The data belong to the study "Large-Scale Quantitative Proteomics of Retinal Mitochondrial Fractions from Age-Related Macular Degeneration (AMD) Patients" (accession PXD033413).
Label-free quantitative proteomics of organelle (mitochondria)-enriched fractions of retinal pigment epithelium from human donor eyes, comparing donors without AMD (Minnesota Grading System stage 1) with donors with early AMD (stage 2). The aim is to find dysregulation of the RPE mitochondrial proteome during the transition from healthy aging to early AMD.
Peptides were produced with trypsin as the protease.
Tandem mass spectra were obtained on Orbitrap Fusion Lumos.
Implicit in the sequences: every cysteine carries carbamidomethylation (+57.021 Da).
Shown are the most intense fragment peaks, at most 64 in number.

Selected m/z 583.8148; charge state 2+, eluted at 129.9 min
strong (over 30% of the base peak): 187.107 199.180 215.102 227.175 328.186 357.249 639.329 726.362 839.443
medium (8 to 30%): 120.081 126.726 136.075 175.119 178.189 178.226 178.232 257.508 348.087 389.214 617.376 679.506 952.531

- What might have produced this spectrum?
  DVLLSFVMSR (99%)

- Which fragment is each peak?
  175.119 y1, 639.329 y5, 726.362 y6, 839.443 y7, 952.531 y8, 215.102 b2, 328.186 b3, 187.107 a2, 199.180 int. LL-CO, 227.175 int. LL, 120.081 imm. F

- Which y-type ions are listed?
  y1, y5, y6, y7 and y8.

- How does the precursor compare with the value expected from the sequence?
  Compared with the calculated m/z (583.8155), the error amounts to -1.3 ppm.

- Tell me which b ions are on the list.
  b2 and b3.